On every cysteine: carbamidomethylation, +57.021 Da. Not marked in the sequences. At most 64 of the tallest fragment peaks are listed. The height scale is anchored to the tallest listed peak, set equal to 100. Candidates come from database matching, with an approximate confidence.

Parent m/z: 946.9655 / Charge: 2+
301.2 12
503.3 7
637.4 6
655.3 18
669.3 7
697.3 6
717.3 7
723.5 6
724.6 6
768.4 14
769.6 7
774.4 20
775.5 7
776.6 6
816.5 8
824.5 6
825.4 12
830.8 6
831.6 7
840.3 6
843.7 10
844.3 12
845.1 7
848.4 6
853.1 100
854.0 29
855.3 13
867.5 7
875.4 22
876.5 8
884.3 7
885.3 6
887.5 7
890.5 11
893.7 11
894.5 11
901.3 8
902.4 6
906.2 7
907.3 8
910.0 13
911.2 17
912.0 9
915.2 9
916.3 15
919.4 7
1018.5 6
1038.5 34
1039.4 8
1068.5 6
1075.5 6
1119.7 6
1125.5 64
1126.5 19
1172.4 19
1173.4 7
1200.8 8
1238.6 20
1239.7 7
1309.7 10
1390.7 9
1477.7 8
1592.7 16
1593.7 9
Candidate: unknown
Observed mass: 1891.916 Da

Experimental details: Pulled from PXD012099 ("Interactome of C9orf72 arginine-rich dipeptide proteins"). The origin of the sample is Drosophila melanogaster. The sample: material: brain (adult neurons); genotype: elavGS-driven polyGR (90-100 repeats) with GSTAP tag; treatment: bait: polyGR; extract: tandem affinity purification (GSTAP). enzyme=trypsin. Fragmentation by CID; spectra measured on LTQ Orbitrap Velos. Fragment tolerance: 0.5 m/z.